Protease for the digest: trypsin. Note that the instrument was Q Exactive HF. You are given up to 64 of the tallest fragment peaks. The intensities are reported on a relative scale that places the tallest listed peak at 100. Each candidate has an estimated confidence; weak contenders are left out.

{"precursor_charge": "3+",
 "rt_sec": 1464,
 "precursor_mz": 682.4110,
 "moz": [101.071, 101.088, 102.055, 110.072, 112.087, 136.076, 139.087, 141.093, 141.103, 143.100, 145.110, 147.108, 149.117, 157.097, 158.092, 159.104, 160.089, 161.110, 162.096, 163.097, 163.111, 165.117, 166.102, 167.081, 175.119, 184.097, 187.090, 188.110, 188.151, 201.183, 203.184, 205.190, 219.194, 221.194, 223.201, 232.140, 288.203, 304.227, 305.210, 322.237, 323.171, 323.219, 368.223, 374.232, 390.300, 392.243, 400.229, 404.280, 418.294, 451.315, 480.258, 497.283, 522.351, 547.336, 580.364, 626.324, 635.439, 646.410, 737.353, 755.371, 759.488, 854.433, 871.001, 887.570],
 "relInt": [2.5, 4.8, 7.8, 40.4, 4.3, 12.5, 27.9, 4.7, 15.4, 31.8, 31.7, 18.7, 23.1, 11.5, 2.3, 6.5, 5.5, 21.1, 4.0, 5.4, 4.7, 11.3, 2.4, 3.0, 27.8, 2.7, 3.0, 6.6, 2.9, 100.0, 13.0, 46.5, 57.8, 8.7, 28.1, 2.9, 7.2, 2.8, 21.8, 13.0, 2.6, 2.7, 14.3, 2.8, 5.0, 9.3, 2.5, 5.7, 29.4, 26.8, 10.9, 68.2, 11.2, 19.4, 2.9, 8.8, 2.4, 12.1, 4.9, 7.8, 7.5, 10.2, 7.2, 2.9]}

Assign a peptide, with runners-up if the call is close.
[iTRAQ8plex]-LEVLK[iTRAQ8plex]VEEPPQR (high)

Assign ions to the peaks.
{"497.283": "y4", "418.294": "b1", "175.119": "y1", "305.210": "intact tag", "547.336": "b2", "646.410": "b3", "480.258": "y4-NH3", "854.433": "y7", "626.324": "y5", "755.371": "y6", "102.055": "Imm-E", "759.488": "b4", "390.300": "a1", "737.353": "y6-H2O", "112.087": "Imm-R-NH3", "323.171": "int. PPQ", "101.071": "Imm-Q", "400.229": "y3", "158.092": "y1-NH3"}